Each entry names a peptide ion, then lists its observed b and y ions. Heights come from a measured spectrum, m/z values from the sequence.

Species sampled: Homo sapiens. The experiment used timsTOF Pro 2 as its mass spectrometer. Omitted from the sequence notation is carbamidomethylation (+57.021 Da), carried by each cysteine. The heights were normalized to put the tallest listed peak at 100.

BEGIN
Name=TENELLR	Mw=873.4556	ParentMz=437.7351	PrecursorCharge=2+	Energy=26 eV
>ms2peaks
231.098:10 b2
288.203:8 y2
345.140:7 b3
401.287:13 y3
474.183:6 b4
530.330:10 y4
587.267:4 b5
644.373:100 y5
700.351:5 b6
773.415:34 y6
END

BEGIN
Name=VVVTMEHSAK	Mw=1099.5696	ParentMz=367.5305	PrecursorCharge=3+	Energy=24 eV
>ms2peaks
351.666:37 y6²⁺
402.189:99 y7²⁺
442.221:58 b8²⁺
442.241:59 y4
530.301:28 b5
571.283:93 y5
702.324:100 y6
803.372:44 y7
902.440:42 y8
END

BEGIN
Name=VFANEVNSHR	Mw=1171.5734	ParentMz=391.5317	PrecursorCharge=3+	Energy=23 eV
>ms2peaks
312.178:69 y2
371.186:92 y6²⁺
463.726:27 y8²⁺
513.253:22 y4
537.260:56 y9²⁺
612.321:70 y5
741.364:27 y6
855.407:100 y7
926.444:23 y8
END

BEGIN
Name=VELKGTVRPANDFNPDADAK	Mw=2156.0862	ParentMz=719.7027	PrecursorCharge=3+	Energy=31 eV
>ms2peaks
229.118:55 b2
333.177:38 y3
404.214:100 y4
442.272:9 b8²⁺
527.319:41 b5
583.338:35 b11²⁺
616.294:56 y6
637.786:56 y12²⁺
640.852:37 b12²⁺
714.386:60 b13²⁺
715.837:53 y13²⁺
727.435:53 b7
730.337:55 y7
765.371:59 y14²⁺
771.407:68 b14²⁺
815.895:50 y15²⁺
844.405:75 y16²⁺
877.405:33 y8
877.447:52 b16²⁺
883.536:53 b8
908.453:80 y17²⁺
912.966:56 b17²⁺
964.995:43 y18²⁺
970.479:82 b18²⁺
992.432:42 y9
1005.998:51 b19²⁺
1029.516:61 y19²⁺
1274.565:42 y12
END

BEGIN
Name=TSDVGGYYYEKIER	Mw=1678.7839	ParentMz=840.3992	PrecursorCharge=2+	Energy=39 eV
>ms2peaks
304.114:100 b3
304.162:20 y2
403.182:22 b4
417.246:25 y3
460.204:29 b5
517.225:30 b6
545.341:28 y4
674.383:4 y5
680.289:12 b7
837.446:48 y6
843.352:10 b8
1000.510:65 y7
1006.415:15 b9
1135.458:30 b10
1163.573:13 y8
1220.595:33 y9
1277.616:70 y10
1376.684:11 y11
1491.711:20 y12
1505.679:9 b13
END

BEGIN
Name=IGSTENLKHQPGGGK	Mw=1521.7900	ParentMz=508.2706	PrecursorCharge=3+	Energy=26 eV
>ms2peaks
318.177:9 y4
340.677:10 y7²⁺
415.230:8 y5
461.267:12 y9²⁺
518.288:7 y10²⁺
543.289:8 y6
554.791:7 b10²⁺
582.810:9 y11²⁺
602.278:8 b6
633.333:25 y12²⁺
660.339:8 b13²⁺
676.849:17 y13²⁺
680.347:8 y7
705.360:100 y14²⁺
715.362:4 b7
808.442:6 y8
921.526:7 y9
980.516:5 b9
1035.569:1 y10
1265.660:3 y12
END

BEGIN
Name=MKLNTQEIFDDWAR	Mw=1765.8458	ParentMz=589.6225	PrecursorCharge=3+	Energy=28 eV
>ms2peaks
479.755:100 b8²⁺
547.262:19 y4
590.275:62 y9²⁺
662.289:29 y5
716.376:33 b6
809.358:54 y6
845.419:30 b7
958.503:27 b8
1051.484:48 y8
END